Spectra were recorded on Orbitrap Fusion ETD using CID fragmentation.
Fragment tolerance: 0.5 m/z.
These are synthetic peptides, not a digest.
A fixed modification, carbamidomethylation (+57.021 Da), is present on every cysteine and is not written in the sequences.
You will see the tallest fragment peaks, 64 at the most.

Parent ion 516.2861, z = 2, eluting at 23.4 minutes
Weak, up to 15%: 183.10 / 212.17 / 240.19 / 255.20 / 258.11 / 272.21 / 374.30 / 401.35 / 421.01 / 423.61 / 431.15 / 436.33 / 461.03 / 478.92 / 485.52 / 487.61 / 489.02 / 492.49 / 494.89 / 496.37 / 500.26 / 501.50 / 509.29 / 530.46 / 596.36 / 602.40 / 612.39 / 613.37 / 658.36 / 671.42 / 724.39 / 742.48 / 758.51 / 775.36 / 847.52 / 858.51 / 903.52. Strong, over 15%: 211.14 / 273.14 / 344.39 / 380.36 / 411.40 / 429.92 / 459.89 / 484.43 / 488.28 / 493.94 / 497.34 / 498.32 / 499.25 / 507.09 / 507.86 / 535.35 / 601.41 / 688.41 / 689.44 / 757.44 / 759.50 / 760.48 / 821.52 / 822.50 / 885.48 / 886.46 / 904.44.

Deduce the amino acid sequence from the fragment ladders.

The uncharged mass of the precursor at m/z 516.2861 (2+) is 1030.558 Da.

Take water plus a proton (19.018) as the start and read the y series from the C-terminus:
y? 374.30: +355.28 = an unassigned stretch
y? 530.46: +156.16 = R
y? 601.41: +70.95 = A
y? 688.41: +87.00 = S
y? 759.50: +71.09 = A
y? 858.51: +99.01 = V
Subtract the last y ion from the whole peptide (MH+): 173.05 = an unassigned stretch

b ions: N-terminus first, starting mass one proton (1.007):
b? 273.14: +272.13 = an unassigned stretch
b? 658.36: +385.22 = an unassigned stretch
b? 757.44: +99.08 = V
b? 885.48: +128.04 = K/Q
From the last b ion up to MH+ less water: 128.07 = K/Q

Together the steps give [gap 173.05]VASARV(K/Q)(K/Q), with each open stretch written as its mass.

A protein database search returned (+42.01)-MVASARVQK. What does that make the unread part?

The gap of 173.05 is (+42.01)-M, calculated 173.051.
Peptide mass: 1030.559 Da (calculated).

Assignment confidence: 99%
Identified fragments:
b2-H2O: 255.20
b2: 273.14
y3: 374.30
y7^2+: 380.36
y8^2+: 429.92
precursor-H2O^2+: 507.09
y4: 530.46
y5: 601.41
y5 iso1: 602.40
b6: 658.36
y6-NH3: 671.42
y6: 688.41
y6 iso1: 689.44
y7-NH3: 742.48
b7: 757.44
b7 iso1: 758.51
y7: 759.50
y7 iso1: 760.48
y8: 858.51
b8: 885.48
b8 iso1: 886.46